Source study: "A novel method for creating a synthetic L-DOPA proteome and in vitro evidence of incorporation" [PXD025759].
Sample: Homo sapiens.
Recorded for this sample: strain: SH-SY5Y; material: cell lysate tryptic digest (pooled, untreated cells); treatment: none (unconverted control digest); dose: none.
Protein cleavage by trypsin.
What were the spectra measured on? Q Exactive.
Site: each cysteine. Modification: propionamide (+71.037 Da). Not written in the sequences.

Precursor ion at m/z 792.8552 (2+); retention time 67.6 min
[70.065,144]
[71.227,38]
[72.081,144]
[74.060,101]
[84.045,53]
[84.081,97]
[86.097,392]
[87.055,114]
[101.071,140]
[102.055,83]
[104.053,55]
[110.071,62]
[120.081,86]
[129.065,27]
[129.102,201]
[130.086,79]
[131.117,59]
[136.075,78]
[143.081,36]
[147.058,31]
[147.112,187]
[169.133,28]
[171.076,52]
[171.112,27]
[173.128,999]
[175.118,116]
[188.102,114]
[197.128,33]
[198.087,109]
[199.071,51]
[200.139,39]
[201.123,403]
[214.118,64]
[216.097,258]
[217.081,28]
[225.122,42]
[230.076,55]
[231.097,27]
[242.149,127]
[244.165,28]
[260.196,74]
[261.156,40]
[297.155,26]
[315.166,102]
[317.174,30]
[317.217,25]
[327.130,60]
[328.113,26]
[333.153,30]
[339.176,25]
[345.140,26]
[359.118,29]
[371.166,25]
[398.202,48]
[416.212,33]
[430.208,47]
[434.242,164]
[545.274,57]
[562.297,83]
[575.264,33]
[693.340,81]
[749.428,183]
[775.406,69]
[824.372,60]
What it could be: {"TVNTESEMMQCLK": "99%"}
Bond coverage: 8 of 12
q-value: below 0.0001
Taxon: Homo sapiens
Stretches of unproven order: T1-V2, E5-M8
Labelled peaks: y1 +K at 147.112 | y2 +L at 260.196 | y3 +C at 434.242 | y4 +Q at 562.297 | y5 +M at 693.340 | b2 +TV at 201.123 | b3 +N at 315.166 | b4 +T at 416.212 | y1-H2O at 129.102 | y1-NH3 at 130.086 | y4-NH3 at 545.274 | b3-H2O at 297.155 | b4-H2O at 398.202 | a1 at 74.060 | a2 at 173.128 | internal NT-CO at 188.102 | internal NT-H2O at 198.087 | internal ES-H2O at 199.071 | internal VN at 214.118 | internal NT at 216.097 | internal ES at 217.081 | internal TE at 231.097 | internal NTE-H2O at 327.130 | internal NTE at 345.140 | Imm-V at 72.081 | Imm-E-H2O at 84.045 | Imm-K-NH3 at 84.081 | Imm-L/I at 86.097 | Imm-N at 87.055 | Imm-Q at 101.071 | Imm-E at 102.055 | Imm-M at 104.053